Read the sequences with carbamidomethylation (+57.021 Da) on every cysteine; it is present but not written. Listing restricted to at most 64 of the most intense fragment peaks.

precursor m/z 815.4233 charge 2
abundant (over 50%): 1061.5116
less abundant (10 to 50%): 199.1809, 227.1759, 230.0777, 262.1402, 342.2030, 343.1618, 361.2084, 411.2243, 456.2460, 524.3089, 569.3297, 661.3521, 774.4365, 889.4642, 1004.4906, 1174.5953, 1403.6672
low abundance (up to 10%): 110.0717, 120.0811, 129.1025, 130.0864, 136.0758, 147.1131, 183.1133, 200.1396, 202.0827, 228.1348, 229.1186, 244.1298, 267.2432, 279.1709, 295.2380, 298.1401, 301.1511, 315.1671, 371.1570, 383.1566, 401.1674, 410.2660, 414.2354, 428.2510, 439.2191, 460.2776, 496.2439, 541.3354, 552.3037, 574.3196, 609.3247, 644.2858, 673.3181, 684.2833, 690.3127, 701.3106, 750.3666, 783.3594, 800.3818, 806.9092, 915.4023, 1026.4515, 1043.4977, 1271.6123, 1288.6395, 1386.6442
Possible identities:
  LLDNLGN[Deamidated]DLSNVVDK (prob. 99%)
Mods: deamidation on N7 | Molecular formula: C69H116N18O27 | Source protein: BPI fold-containing family A member 2 (BPIFA2, Q96DR5) | Residues: 21-35 | Order taken from the database: none
Marked peaks:
  129.1025 y1-H2O+
  130.0864 y1-NH3+
  147.1131 y1+
  199.1809 a2+
  200.1396 internal-NL-CO
  202.0827 internal-SN
  227.1759 b2+
  228.1348 internal-NL
  229.1186 internal-LD
  230.0777 internal-DN
  244.1298 y2-H2O+
  262.1402 y2+
  301.1511 internal-SNV
  315.1671 internal-LSN
  342.2030 b3+
  343.1618 internal-LDN
  361.2084 y3+
  401.1674 internal-LGN[Deamidated]D
  414.2354 internal-LSNV
  428.2510 a4+
  439.2191 b4-NH3+
  456.2460 b4+
  460.2776 y4+
  541.3354 a5+
  552.3037 b5-NH3+
  569.3297 b5+
  574.3196 y5+
  609.3247 b6-NH3+
  661.3521 y6+
  750.3666 y14-NH3++
  774.4365 y7+
  806.9092 precursor-NH3++
  889.4642 y8+
  1004.4906 y9+
  1043.4977 y10-H2O+
  1061.5116 y10+
  1174.5953 y11+
  1271.6123 y12-NH3+
  1288.6395 y12+
  1386.6442 y13-NH3+
  1403.6672 y13+

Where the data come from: Material from Homo sapiens was analysed. Conditions of this sample: material: stimulated saliva; extract: LysC and trypsin digest; method: nano-LC C18 reversed phase, Q Exactive HF, top12 DDA HCD. Note that fragmentation was by HCD.